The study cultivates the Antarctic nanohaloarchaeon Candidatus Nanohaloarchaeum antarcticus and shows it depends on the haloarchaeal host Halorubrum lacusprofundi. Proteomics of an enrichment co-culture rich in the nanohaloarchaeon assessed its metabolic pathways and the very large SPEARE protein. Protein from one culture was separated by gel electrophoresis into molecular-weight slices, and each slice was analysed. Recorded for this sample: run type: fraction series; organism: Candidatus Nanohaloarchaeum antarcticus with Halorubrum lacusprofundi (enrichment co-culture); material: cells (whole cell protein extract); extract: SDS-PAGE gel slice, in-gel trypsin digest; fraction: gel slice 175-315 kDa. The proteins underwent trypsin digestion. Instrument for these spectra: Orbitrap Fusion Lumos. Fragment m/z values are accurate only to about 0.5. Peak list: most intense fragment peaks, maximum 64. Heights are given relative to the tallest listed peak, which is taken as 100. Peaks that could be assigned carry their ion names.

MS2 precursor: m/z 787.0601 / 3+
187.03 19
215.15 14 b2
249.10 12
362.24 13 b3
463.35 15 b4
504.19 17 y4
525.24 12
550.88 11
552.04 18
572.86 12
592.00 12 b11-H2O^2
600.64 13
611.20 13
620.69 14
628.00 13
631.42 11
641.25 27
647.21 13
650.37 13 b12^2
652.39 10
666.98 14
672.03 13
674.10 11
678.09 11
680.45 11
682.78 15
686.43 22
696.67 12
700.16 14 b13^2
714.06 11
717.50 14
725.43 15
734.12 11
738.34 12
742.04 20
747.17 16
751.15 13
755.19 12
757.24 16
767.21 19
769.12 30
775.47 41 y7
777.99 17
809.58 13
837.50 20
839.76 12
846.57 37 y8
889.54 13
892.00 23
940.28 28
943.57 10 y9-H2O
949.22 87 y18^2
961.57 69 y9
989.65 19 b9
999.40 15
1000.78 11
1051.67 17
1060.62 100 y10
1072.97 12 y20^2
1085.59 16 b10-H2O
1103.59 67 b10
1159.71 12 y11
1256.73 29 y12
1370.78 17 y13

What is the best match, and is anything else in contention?
1) DVFTPGDKENPVVDAGTLLDEK	99%

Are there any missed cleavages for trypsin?
The missed-cleavage count is 1, with no cut after K8.

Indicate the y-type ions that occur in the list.
y4, y7, y8, y9, y10, y11, y12, y13, y18 and y20.

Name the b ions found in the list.
b2, b3, b4, b9, b10, b12 and b13.

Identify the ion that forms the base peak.
m/z 1060.62 is assigned as y10, that is, the last 10 residues (VDAGTLLDEK), charge 1+.